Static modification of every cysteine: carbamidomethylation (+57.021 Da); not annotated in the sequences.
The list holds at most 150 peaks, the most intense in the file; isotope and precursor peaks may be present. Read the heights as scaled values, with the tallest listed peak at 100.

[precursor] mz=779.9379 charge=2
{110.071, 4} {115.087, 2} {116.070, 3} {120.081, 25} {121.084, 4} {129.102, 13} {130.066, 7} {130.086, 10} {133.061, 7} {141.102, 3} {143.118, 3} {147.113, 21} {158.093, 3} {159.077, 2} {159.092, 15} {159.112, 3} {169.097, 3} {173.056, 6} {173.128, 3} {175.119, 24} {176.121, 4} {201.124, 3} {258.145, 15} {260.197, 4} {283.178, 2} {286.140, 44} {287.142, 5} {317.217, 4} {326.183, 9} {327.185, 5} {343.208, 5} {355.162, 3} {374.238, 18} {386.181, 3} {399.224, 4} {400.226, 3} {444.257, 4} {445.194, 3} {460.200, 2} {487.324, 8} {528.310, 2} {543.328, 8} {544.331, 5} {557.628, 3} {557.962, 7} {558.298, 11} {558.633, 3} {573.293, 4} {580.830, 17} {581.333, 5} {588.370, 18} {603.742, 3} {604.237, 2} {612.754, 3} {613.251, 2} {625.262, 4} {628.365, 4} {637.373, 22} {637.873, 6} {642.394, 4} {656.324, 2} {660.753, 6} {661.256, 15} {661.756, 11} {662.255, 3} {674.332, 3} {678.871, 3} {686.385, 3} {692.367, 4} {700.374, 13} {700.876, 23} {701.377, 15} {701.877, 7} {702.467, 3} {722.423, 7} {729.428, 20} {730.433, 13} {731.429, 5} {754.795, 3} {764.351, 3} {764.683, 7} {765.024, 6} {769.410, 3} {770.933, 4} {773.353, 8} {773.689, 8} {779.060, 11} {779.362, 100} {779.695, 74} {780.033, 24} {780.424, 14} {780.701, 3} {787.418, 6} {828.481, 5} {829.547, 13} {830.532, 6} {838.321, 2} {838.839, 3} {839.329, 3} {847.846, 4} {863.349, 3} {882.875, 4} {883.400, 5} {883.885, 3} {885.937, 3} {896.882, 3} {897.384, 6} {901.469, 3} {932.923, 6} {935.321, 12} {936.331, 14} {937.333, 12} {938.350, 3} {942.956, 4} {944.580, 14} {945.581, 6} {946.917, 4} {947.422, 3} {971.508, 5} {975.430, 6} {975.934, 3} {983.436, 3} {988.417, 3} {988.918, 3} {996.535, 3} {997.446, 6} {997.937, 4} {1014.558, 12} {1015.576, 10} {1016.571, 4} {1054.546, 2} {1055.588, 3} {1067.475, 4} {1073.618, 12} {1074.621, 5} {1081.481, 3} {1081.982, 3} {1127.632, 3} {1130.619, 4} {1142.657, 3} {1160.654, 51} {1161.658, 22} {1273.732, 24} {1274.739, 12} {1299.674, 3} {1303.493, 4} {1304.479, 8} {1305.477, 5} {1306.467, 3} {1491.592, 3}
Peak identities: 147.113 y1; 260.197 y2; 317.217 y3; 374.238 y4; 487.324 y5; 588.370 y6; 829.547 y8; 944.580 y9; 1073.618 y10; 1160.654 y11; 580.830 y11^2; 1273.732 y12; 637.373 y12^2; 722.423 y14^2; 173.056 b2; 286.140 b3; 399.224 b4; 971.508 b9; 1299.674 b13; 129.102 y1-H2O; 130.086 y1-NH3; 528.310 y10-H2O^2; 628.365 y12-H2O^2; 1054.546 b10-H2O; 258.145 a3; 770.933 prec-H2O^2; 173.128 internal LS-CO; 201.124 internal LS; 445.194 internal LSED; 287.142 b3 13C; 581.333 y11^2 13C; 637.873 y12^2 13C; 945.581 y9 13C; 1074.621 y10 13C; 1161.658 y11 13C; 1274.739 y12 13C
Peptide call: DGILSEDKLTIGGIK (confident)
Mods: none
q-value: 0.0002
Protein's organism: Homo sapiens

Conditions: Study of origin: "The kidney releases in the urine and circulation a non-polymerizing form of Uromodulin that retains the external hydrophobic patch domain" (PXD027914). The sample material stems from Homo sapiens. Sample conditions: material: urine; method: Orbitrap Exploris 480, FAIMS 3 compensation voltages, 180 min gradient. Proteins were proteolysed with trypsin. Fragmentation mode: HCD.